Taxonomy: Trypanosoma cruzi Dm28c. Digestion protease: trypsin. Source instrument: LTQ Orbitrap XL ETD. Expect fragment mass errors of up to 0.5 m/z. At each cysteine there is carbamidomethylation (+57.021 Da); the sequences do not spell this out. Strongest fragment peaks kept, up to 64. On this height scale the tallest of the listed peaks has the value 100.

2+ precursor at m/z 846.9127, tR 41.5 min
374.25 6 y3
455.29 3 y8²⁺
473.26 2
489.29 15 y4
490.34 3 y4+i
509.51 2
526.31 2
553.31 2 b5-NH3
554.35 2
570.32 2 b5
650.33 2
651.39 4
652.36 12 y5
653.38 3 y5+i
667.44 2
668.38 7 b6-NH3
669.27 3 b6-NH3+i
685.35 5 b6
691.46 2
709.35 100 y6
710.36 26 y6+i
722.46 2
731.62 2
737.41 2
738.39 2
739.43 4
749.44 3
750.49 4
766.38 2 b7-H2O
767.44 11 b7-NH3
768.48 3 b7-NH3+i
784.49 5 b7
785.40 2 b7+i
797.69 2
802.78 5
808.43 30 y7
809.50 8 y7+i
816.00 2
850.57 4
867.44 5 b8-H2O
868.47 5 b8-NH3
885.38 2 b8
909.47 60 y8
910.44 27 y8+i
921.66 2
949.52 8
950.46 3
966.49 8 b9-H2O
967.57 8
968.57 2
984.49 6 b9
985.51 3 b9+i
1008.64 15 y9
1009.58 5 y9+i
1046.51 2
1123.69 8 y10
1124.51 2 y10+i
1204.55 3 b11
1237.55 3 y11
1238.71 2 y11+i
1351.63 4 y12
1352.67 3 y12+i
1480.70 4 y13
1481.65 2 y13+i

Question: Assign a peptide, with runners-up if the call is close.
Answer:
- VLENNDVTVGYDAQR - 0.99

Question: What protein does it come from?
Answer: Chaperonin HSP60, mitochondrial (HSP60, Q95046), residues 482 to 496 (other genes whose proteins hold it: 17).